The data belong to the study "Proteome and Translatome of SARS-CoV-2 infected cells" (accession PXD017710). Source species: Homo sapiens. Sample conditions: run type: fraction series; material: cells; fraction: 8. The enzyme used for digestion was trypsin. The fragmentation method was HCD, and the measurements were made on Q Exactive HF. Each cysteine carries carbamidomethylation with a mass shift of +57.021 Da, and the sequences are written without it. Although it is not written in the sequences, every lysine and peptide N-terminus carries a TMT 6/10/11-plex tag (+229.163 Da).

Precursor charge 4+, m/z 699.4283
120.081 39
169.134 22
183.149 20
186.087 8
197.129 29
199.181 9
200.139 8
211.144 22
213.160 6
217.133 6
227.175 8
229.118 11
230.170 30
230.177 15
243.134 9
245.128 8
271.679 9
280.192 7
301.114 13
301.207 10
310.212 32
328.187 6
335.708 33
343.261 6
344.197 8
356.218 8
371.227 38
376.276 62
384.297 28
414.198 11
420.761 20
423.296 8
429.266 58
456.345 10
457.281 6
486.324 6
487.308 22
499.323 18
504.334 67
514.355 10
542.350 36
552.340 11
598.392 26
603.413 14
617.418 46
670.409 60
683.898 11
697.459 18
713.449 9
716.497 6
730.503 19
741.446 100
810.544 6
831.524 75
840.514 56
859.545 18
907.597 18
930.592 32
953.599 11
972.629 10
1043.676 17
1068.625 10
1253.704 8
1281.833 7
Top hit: AQIQAVIDANIFPVLIEILQK (prob. 0.99)
Formula: C125[13C]8H222N28[15N]2O34; Precursor error: +2.4 ppm; Matched intensity: 67%; Neutral mass: 2793.684 Da; Stretches of unproven order: A9-N10, I11-F12, P13-L15
Interpreted peaks: 376.276 -> y1, 504.334 -> y2, 617.418 -> y3, 730.503 -> y4, 859.545 -> y5, 972.629 -> y6, 1281.833 -> y9, 301.207 -> b1, 429.266 -> b2, 542.350 -> b3, 670.409 -> b4, 741.446 -> b5, 840.514 -> b6, 953.599 -> b7, 1068.625 -> b8, 1253.704 -> b10, 486.324 -> y2-H2O, 487.308 -> y2-NH3, 514.355 -> a3, 713.449 -> a5, 169.134 -> int PV-CO, 186.087 -> int AN, 197.129 -> int PV, 199.181 -> int LI-CO, 213.160 -> int VI, 217.133 -> int FP-CO, 227.175 -> int LI, 229.118 -> int ID, 243.134 -> int IE, 245.128 -> int FP, 301.114 -> int DAN, 310.212 -> int PVL, 328.187 -> int VID, 344.197 -> int FPV, 356.218 -> int LIE, 414.198 -> int IDAN, 423.296 -> int PVLI, 457.281 -> int IFPV, 552.340 -> int PVLIE, 120.081 -> imm. F, 230.170 -> tag ion